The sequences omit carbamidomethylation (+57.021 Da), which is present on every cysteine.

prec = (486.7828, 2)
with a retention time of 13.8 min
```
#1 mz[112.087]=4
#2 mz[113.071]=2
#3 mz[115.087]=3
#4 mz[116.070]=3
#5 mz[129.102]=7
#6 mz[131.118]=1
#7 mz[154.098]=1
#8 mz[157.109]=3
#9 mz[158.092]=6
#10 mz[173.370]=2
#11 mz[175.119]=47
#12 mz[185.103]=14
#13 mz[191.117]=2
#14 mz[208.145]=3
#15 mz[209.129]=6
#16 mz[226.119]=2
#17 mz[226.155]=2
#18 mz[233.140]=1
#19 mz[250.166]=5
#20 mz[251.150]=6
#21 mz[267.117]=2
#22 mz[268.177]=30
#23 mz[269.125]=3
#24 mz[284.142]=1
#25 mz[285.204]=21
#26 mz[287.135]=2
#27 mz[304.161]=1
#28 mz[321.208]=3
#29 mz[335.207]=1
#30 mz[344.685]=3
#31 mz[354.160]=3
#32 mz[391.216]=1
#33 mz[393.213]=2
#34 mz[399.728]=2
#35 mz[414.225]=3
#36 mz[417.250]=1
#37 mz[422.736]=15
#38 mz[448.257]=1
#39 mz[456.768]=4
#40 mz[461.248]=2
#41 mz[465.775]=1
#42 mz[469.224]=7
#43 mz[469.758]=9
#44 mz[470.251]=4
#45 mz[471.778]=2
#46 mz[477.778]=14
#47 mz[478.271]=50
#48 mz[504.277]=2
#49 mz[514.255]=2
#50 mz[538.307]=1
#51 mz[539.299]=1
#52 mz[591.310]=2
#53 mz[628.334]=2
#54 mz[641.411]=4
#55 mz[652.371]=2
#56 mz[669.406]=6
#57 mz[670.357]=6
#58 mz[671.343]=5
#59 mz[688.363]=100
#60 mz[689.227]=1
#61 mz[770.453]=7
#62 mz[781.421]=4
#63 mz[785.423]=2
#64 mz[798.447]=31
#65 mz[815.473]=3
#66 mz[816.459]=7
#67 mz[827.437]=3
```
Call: KRPSSLER
P(correct): 99%
Mods: none
Molecular formula: C40H73N15O13
Mass error: -0.2 ppm
Matched intensity: 76%
Bond coverage: 7 of 7
Observed mass: 971.551 Da
Stretches of unproven order: none
Assignments: 175.119 y1 | 304.161 y2 | 417.250 y3 | 504.277 y4 | 591.310 y5 | 688.363 y6 | 344.685 y6(2+) | 422.736 y7(2+) | 285.204 b2 | 669.406 b6 | 335.207 b6(2+) | 798.447 b7 | 399.728 b7(2+) | 157.109 y1-H2O | 158.092 y1-NH3 | 287.135 y2-NH3 | 670.357 y6-H2O | 671.343 y6-NH3 | 827.437 y7-NH3 | 414.225 y7-NH3(2+) | 268.177 b2-NH3 | 538.307 b5-H2O | 539.299 b5-NH3 | 781.421 b7-NH3 | 391.216 b7-NH3(2+) | 641.411 a6 | 770.453 a7 | 477.778 prec-H2O(2+) | 478.271 prec-NH3(2+) | 514.255 internal PSSLE | 112.087 imm R-NH3

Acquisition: Digestion enzyme: trypsin. Spectra were recorded on LTQ Orbitrap Velos using HCD fragmentation.